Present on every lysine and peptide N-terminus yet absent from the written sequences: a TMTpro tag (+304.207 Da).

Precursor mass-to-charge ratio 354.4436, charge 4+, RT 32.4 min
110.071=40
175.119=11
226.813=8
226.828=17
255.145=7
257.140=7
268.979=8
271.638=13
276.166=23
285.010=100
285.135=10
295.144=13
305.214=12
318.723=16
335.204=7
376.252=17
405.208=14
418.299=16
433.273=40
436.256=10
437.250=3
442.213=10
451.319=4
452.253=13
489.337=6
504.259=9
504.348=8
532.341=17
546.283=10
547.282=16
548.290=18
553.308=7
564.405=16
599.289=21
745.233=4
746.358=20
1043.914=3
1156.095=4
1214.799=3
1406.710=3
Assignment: AGVHFGHQ[Deamidated]TR, probability 99%
PTMs: deamidation on Q8
Monoisotopic mass: 1413.7438 Da
Error: +1.1 ppm
Share of listed intensity explained: 49%
Observed mass: 1413.745 Da
Order taken from the database: none
Interpreted peaks:
m/z 110.071: Imm-H
m/z 433.273: b2
m/z 276.166: y2
m/z 599.289: y5
m/z 746.358: y6
m/z 376.252: b1
m/z 532.341: b3
m/z 405.208: y3
m/z 295.144: y7+++
m/z 271.638: y4++
m/z 305.214: whole tag
m/z 175.119: y1
m/z 285.135: internal HF
m/z 442.213: y7++
m/z 504.348: a3
m/z 335.204: b4++
m/z 257.140: internal HF-CO
m/z 437.250: b6++

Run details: The sample was digested using trypsin. Run on Orbitrap Fusion Lumos.